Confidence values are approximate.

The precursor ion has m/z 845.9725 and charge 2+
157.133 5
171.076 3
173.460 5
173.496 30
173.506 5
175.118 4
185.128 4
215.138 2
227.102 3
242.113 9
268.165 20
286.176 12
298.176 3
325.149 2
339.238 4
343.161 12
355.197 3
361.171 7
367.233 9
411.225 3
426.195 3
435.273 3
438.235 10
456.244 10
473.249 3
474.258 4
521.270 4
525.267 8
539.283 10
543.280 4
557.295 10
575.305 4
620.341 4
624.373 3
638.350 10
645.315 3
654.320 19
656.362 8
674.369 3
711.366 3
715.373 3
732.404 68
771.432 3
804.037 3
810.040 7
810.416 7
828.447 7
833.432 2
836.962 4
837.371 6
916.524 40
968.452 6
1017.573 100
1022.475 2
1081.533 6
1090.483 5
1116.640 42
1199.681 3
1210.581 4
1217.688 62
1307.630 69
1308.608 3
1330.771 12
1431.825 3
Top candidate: TSATLTVTALPAEFIR (0.99)
Modified residues: none
Error: +0.2 ppm
Intensity explained: 58%
Backbone bonds with an ion: 9 of 15
Observed mass: 1689.930 Da
Order not shown by the fragments: T1-A3, A9-L10, P11-E13, F14-I15
Interpreted peaks: 1017.57 -> y(9), 732.40 -> y(6), 1217.69 -> y(11), 1116.64 -> y(10), 916.52 -> y(8), 1330.77 -> y(12), 343.16 -> b(4)-18, 557.30 -> b(6)-18, 456.24 -> b(5)-18, 242.11 -> b(3)-18, 656.36 -> b(7)-18, 361.17 -> b(4), 828.45 -> b(9)-18, 474.26 -> b(5), 175.12 -> y(1), 575.31 -> b(6), 836.96 -> prec-18^2+, 1431.83 -> y(13), 715.37 -> y(6)-17, 435.27 -> y(3), 674.37 -> b(7), 411.23 -> int. LPAE, 171.08 -> b(2)-18, 1199.68 -> y(11)-18, 215.14 -> int. TL
Probably mixed in: ALTVPELTQQMFDAK (2+), giving 185.13 -> b(2), 286.18 -> b(3), 968.45 -> y(8), 1081.53 -> y(9), 1210.58 -> y(10), 1307.63 -> y(11)

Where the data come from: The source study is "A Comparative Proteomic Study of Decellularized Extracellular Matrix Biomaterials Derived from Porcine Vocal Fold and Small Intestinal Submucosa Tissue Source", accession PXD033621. The sample under study is from Sus scrofa. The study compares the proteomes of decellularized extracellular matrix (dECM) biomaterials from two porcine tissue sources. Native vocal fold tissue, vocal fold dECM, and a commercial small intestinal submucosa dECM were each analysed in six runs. Recorded for this sample: material: vocal fold; treatment: native (not decellularized). Proteins were subjected to digestion with trypsin. Run on Orbitrap Fusion.